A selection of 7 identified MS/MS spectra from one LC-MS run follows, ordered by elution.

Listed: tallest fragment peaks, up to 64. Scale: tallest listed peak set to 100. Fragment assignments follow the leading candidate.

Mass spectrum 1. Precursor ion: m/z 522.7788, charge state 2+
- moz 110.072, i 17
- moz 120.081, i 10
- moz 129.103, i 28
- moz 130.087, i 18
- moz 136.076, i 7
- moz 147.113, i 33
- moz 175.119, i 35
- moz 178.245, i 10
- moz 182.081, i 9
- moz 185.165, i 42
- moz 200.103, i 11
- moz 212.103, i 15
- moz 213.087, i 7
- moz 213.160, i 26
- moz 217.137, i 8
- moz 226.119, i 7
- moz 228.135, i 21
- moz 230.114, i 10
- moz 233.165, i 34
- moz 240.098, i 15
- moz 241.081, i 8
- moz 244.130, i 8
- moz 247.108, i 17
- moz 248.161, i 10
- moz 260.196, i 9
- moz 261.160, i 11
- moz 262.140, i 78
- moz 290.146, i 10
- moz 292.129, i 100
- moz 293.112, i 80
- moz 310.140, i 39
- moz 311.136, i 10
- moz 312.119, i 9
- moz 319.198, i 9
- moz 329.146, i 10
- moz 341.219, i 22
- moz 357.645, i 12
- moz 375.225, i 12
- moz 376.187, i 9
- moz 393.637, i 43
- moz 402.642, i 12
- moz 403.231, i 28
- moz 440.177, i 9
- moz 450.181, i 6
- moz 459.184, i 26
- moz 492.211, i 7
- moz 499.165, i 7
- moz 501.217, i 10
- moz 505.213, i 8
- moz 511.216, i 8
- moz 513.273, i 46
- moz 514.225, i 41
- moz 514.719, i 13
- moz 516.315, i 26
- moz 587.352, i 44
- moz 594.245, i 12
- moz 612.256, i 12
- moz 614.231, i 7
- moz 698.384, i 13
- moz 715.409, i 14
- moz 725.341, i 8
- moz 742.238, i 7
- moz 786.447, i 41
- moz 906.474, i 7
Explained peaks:
175.119 y1
290.146 y2
403.231 y3
516.315 y4
587.352 y5
715.409 y6
786.447 y7
329.146 b3
698.384 y6-NH3
240.098 b2-H2O
241.081 b2-NH3
311.136 b3-H2O
312.119 b3-NH3
440.177 b4-NH3
511.216 b5-NH3
230.114 a2
513.273 prec-H2O++
Assignment: QEAQAILDR with an M+1 precursor
Confidence: confident
Not ruled out: n/a
Cleavages seen: 7 of 8

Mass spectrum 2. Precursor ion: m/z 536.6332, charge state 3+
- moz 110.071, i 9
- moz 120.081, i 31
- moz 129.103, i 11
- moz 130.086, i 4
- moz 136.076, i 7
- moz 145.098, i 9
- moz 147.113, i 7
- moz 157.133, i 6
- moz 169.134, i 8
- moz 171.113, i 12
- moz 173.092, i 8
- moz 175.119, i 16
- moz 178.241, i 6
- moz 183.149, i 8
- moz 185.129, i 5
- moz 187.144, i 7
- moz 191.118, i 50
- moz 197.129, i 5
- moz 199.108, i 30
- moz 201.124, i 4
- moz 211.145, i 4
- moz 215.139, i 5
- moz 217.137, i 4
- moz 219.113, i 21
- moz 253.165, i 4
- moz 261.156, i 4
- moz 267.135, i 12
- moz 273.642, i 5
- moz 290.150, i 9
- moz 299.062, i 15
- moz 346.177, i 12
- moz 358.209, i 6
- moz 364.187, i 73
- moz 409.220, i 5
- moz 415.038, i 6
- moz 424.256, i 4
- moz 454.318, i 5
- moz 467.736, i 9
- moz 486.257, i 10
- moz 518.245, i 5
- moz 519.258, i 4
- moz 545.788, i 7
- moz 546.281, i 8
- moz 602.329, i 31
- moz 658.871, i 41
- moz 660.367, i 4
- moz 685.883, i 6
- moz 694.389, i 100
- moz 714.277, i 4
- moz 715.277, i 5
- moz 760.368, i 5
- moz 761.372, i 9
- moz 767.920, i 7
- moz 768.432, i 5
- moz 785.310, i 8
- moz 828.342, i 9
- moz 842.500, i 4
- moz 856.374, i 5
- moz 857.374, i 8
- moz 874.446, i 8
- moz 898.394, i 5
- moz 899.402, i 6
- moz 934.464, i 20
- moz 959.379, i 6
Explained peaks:
175.119 y1
409.220 y3
546.281 y4
273.642 y4++
934.464 y8
467.736 y8++
545.788 y9++
602.329 y10++
658.871 y11++
694.389 y12++
767.920 y13++
219.113 b2
290.150 b3
191.118 a2
157.133 int AI-CO
185.129 int AI
110.071 imm H
120.081 imm F
Assignment: AFAIIRPPGHHSFR with an M+2 precursor
Confidence: confident
Not ruled out: n/a
Cleavages seen: 9 of 13

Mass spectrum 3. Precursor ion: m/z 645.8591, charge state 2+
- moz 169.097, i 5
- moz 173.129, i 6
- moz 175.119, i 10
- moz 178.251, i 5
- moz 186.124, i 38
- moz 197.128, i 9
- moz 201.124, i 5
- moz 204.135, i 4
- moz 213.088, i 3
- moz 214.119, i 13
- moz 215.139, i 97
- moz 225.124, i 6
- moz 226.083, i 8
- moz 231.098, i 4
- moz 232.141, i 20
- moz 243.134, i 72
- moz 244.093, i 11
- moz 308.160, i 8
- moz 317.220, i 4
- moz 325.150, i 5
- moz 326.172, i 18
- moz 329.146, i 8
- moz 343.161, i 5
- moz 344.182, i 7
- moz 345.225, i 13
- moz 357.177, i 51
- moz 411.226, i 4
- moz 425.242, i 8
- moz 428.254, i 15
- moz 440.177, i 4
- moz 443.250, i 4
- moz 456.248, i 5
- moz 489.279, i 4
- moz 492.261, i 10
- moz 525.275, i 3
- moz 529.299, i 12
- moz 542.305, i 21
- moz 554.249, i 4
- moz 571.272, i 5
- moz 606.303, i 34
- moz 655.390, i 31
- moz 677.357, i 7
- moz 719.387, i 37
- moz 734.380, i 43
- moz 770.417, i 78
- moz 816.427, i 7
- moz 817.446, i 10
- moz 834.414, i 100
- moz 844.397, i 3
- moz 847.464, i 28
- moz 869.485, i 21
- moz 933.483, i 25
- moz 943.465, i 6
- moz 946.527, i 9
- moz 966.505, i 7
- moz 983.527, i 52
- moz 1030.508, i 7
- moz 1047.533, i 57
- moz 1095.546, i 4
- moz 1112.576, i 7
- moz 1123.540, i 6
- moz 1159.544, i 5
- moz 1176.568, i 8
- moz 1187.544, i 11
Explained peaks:
175.119 y1
232.141 y2
345.225 y3
489.279 y5
677.357 y7
734.380 y8
847.464 y9
946.527 y10
243.134 b2
344.182 b3
443.250 b4
225.124 b2-H2O
326.172 b3-H2O
425.242 b4-H2O
215.139 a2
Assignment: EITVLGSTGSIGR with an M+1 precursor
Confidence: confident
Not ruled out: n/a
Cleavages seen: 9 of 12

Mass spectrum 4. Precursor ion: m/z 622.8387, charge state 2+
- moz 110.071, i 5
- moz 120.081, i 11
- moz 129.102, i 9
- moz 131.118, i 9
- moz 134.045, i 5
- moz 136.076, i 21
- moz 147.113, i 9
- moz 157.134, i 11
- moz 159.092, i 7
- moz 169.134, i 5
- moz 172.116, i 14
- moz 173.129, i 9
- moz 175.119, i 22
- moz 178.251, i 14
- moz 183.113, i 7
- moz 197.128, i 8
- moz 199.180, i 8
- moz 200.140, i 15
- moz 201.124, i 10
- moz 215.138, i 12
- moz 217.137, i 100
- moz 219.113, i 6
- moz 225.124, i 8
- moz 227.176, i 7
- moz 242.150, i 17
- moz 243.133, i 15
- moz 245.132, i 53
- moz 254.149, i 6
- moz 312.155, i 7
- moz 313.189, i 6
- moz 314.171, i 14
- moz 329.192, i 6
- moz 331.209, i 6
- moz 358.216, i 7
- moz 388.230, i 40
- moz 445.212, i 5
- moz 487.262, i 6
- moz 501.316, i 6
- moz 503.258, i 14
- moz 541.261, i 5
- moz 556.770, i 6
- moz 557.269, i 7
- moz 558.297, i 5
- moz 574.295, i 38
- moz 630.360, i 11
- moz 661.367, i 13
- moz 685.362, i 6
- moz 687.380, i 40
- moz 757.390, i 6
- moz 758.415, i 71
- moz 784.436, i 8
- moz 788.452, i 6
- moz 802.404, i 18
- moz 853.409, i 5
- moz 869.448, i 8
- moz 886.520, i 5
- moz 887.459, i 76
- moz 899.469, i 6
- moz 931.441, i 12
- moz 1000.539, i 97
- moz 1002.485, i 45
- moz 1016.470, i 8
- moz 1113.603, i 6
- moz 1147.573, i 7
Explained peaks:
175.119 y1
331.209 y3
388.230 y4
503.258 y5
574.295 y6
687.380 y7
758.415 y8
887.459 y9
1000.539 y10
245.132 b2
358.216 b3
487.262 b4
558.297 b5
557.269 y6-NH3
869.448 y9-H2O
217.137 a2
199.180 int II-CO
215.138 int IE-CO
225.124 int IE-H2O
227.176 int II
243.133 int IE
314.171 int IEA
Assignment: MIIEALADGGVR
Confidence: confident
Not ruled out: n/a
Precursor mass error: +2.7 ppm | Cleavages seen: 9 of 11

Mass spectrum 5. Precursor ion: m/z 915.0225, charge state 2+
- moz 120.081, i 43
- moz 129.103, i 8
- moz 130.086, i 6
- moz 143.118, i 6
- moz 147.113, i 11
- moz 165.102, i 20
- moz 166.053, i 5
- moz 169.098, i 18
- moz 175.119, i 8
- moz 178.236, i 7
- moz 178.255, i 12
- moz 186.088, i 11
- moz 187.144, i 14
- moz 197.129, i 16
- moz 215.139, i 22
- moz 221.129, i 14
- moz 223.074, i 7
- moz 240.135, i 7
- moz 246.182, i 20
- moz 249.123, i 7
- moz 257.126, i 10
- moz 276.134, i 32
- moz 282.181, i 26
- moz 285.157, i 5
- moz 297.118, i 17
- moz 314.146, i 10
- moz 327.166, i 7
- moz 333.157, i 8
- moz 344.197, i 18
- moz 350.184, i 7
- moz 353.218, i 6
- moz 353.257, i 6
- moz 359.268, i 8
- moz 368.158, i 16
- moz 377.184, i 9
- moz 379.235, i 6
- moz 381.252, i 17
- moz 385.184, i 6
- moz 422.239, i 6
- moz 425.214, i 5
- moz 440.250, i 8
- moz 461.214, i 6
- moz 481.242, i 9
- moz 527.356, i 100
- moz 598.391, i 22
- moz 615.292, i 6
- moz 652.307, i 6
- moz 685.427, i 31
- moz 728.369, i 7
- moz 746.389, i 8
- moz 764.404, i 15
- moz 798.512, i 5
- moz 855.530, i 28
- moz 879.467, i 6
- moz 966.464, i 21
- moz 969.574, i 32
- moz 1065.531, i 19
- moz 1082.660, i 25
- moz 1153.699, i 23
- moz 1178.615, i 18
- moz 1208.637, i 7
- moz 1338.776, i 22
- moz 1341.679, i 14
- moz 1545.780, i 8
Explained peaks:
147.113 y1
246.182 y2
359.268 y3
527.356 y5
598.391 y6
685.427 y7
798.512 y8
855.530 y9
969.574 y10
1082.660 y11
1153.699 y12
1338.776 y14
215.139 b2
746.389 b7
129.103 y1-H2O
130.086 y1-NH3
197.129 b2-H2O
344.197 b3-H2O
728.369 b7-H2O
187.144 a2
169.098 int AP
186.088 int QG
221.129 int TF-CO
240.135 int APA
249.123 int TF
257.126 int GQA
276.134 int FQ
282.181 int PAI
285.157 int LNG
314.146 int QGQ
327.166 int SAPA
333.157 int FQG
353.218 int APAI
377.184 int TFQ
381.252 int PAIV
385.184 int QGQA
461.214 int FQGQ
120.081 imm F
Assignment: ITFQGQALNGLSAPAIVK with an M+1 precursor
Confidence: confident
Not ruled out: n/a
Cleavages seen: 13 of 17

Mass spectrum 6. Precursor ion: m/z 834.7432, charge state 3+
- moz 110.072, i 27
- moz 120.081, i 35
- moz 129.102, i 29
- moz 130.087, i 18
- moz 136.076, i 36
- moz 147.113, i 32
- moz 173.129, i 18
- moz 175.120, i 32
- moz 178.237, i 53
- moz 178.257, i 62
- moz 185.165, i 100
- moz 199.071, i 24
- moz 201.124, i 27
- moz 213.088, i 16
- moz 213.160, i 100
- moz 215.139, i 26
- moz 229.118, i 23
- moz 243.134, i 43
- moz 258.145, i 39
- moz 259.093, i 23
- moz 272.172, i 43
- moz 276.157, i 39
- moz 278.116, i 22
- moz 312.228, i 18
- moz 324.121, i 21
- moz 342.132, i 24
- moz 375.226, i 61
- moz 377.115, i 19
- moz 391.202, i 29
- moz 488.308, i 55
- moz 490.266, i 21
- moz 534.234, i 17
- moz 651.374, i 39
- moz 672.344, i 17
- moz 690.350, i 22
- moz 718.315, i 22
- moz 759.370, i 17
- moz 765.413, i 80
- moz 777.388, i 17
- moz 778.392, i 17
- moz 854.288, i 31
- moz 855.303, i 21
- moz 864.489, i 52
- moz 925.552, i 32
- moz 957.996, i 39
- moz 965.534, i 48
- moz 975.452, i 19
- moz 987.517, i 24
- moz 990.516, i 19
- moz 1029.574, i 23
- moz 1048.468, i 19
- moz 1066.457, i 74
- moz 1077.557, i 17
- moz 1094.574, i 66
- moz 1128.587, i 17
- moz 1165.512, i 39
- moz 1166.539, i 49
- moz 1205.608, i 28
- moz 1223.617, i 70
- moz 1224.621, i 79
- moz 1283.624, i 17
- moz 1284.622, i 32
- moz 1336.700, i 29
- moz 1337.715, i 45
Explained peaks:
147.113 y1
276.157 y2
375.226 y3
488.308 y4
651.374 y5
765.413 y6
864.489 y7
965.534 y8
1094.574 y9
1223.617 y10
1336.700 y11
213.160 b2
312.228 b3
690.350 b7
777.388 b8
1066.457 b10
1165.512 b11
129.102 y1-H2O
130.087 y1-NH3
258.145 y2-H2O
1077.557 y9-NH3
1205.608 y10-H2O
672.344 b7-H2O
759.370 b8-H2O
185.165 a2
173.129 int TV-CO
201.124 int TV
215.139 int IE-CO
229.118 int EV
243.134 int IE
259.093 int EE
278.116 int NY
377.115 int SC[Carbamidomethyl]E
490.266 int VNYL
136.076 imm Y
778.392 b8 isotope
1224.621 y10 isotope
Assignment: VIVSM[Oxidation]GSSC[Carbamidomethyl]EVIEETVNYLVEK with an M+1 precursor
Confidence: confident
Not ruled out: n/a
Cleavages seen: 16 of 21

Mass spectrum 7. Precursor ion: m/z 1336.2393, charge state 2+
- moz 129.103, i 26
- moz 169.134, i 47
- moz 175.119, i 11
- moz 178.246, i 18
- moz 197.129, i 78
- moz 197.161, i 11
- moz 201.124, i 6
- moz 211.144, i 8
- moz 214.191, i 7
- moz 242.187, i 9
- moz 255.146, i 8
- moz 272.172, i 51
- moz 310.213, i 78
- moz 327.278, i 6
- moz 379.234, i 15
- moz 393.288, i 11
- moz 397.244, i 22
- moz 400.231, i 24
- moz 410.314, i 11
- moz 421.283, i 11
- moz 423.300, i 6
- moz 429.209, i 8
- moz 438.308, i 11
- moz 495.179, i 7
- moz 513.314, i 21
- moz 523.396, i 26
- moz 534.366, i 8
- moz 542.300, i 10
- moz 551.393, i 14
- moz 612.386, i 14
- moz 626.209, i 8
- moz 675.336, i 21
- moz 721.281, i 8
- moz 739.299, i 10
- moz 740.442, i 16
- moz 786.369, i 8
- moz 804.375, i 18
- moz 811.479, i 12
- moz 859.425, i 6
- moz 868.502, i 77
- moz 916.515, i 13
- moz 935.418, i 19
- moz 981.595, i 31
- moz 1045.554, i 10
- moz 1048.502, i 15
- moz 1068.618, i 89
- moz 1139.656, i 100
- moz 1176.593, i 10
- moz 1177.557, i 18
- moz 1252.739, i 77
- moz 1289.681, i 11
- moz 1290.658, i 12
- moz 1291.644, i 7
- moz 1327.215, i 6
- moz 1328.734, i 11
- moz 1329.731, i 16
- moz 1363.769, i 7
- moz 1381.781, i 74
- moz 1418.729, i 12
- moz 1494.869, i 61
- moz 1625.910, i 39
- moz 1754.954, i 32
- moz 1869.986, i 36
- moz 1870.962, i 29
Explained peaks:
175.119 y1
272.172 y2
400.231 y3
513.314 y4
612.386 y5
740.442 y6
811.479 y7
868.502 y8
981.595 y9
1068.618 y10
1139.656 y11
1252.739 y12
1381.781 y13
1494.869 y14
1625.910 y15
1754.954 y16
1869.986 y17
242.187 b2
438.308 b4
551.393 b5
916.515 b8
1045.554 b9
1176.593 b10
1289.681 b11
1418.729 b12
255.146 y2-NH3
1363.769 y13-H2O
421.283 b4-NH3
534.366 b5-NH3
214.191 a2
410.314 a4
523.396 a5
1327.215 prec-NH3++
169.134 int PV-CO
197.129 int PV
201.124 int IS
211.144 int LP
310.213 int LPV
397.244 int PVIS
423.300 int LPVI
675.336 int PVISYD
Assignment: KLPVISYDEMLELASLGAQVLQPR with an M+1 precursor
Confidence: confident
Not ruled out: n/a
Cleavages seen: 20 of 23

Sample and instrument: Sample species: Moorella thermoacetica ATCC 39073. Proteomics of the Moorella thermoacetica-CdS photosynthetic biohybrid system, aiming to clarify electron transport, CO2 fixation and energy production. Experimental condition: strain: ATCC 39073. The proteins had been digested by trypsin. Acquired on Orbitrap Fusion Lumos with HCD.